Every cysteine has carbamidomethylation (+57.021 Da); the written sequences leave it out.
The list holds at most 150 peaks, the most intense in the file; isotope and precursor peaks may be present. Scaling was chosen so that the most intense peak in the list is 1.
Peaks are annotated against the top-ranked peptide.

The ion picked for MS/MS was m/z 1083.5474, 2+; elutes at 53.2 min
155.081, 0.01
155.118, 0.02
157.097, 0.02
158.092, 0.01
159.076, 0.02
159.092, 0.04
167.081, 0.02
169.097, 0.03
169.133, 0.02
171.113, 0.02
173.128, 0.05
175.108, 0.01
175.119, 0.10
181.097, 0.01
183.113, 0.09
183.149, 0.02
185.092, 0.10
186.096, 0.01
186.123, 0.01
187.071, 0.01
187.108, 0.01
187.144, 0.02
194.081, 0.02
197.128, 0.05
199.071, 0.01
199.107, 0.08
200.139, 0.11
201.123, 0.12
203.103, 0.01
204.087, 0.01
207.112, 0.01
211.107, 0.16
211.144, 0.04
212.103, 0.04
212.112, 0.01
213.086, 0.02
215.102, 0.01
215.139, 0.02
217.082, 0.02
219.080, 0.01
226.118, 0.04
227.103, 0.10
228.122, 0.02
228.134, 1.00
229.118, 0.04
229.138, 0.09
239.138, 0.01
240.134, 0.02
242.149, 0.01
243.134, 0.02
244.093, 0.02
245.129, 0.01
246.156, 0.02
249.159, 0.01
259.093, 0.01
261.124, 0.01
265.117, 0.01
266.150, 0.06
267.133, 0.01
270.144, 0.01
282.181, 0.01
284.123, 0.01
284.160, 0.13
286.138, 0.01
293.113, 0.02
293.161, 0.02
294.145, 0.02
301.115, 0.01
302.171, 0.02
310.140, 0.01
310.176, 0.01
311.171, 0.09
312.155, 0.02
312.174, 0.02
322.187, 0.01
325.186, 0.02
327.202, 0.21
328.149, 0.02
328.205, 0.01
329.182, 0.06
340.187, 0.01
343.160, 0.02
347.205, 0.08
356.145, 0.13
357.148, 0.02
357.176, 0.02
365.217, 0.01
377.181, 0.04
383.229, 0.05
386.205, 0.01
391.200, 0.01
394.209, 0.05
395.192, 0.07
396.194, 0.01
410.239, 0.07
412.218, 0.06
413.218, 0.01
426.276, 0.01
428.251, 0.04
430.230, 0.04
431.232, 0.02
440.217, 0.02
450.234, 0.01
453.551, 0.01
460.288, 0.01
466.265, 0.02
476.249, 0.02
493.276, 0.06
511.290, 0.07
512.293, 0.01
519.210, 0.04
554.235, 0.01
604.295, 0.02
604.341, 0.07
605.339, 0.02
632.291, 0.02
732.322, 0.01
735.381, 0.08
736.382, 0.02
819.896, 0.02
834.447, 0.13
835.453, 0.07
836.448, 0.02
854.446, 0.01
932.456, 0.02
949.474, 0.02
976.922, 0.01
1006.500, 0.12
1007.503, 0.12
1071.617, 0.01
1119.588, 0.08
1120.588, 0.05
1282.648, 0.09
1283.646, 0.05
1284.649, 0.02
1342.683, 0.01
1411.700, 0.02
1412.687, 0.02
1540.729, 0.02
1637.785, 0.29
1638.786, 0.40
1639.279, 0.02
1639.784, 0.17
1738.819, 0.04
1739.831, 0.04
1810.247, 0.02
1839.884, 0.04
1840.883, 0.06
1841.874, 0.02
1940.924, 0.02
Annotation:
175.119 → y1 +R
246.156 → y2 +A
347.205 → y3 +T
460.288 → y4 +I
604.341 → y6 +GS
735.381 → y7 +M
834.447 → y8 +V
949.474 → y9 +D
1006.500 → y10 +G
1119.588 → y11 +L
1282.648 → y12 +Y
1411.700 → y13 +E
1540.729 → y14 +E
1637.785 → y15 +P
1738.819 → y16 +T
1839.884 → y17 +T
228.134 → b2 +VQ
327.202 → b3 +V
428.251 → b4 +T
158.092 → y1-NH3
932.456 → y9-NH3
211.107 → b2-NH3
310.176 → b3-NH3
410.239 → b4-H2O
511.290 → b5-H2O
200.139 → a2
171.113 → int LG
173.128 → int VT-CO
175.108 → int TT-CO
181.097 → int TP-H2O
183.113 → int VT-H2O
185.092 → int TT-H2O
187.108 → int DV-CO
187.144 → int IT-CO
197.128 → int IT-H2O
199.107 → int TP
201.123 → int VT
203.103 → int TT
215.102 → int DV
215.139 → int IT
227.103 → int PE
259.093 → int EE
265.117 → int EY-CO
284.160 → int VTT-H2O
286.138 → int LGD
293.113 → int EY
302.171 → int VTT
310.140 → int TPE-H2O
311.171 → int QVT-H2O
328.149 → int TPE
329.182 → int QVT
356.145 → int PEE
430.230 → int QVTT
519.210 → int PEEY
632.291 → int PEEYL
186.096 → int TT-H2O 13C
212.112 → b2-NH3 13C
229.138 → b2 13C
312.174 → int QVT-H2O 13C
328.205 → b3 13C
357.148 → int PEE 13C
431.232 → int QVTT 13C
512.293 → b5-H2O 13C
605.339 → y6 13C
736.382 → y7 13C
835.453 → y8 13C
1007.503 → y10 13C
1120.588 → y11 13C
1283.646 → y12 13C
1284.649 → y12 13C2
1638.786 → y15 13C
1639.784 → y15 13C2
1739.831 → y16 13C
1840.883 → y17 13C
1841.874 → y17 13C2
Candidate: VQVTTPEEYLGDVMGSITAR
Chance of being right: 0.99
Monoisotopic mass: 2165.0674 Da | Precursor error: +5.9 ppm | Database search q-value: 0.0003 | Measured neutral mass: 2165.080 Da

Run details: Proteins were proteolysed with trypsin. MS/MS on Q Exactive, fragmentation by HCD.